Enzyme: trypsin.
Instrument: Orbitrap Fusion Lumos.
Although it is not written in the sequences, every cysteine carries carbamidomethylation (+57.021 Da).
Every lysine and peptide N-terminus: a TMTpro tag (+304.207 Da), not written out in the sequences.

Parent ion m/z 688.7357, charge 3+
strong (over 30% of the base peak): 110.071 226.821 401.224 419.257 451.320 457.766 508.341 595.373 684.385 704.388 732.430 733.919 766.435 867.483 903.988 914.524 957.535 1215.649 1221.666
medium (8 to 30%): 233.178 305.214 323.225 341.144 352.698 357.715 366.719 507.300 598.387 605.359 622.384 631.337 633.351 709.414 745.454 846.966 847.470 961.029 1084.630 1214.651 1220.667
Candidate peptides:
* EAQAPIVAITGSNGK	0.99
Theoretical neutral mass: 2063.1872 Da; Bonds covered: 10 of 14; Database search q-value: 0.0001; Order not fixed by the main ion series: E1-Q3, P5-I6, V7-A8
Fragment annotation: 451.32 y1, 508.34 y2, 622.38 y3, 709.41 y4, 766.44 y5, 867.48 y6, 633.35 b3, 704.39 b4, 914.52 b6, 1084.63 b8, 605.36 a3, 305.21 tag ion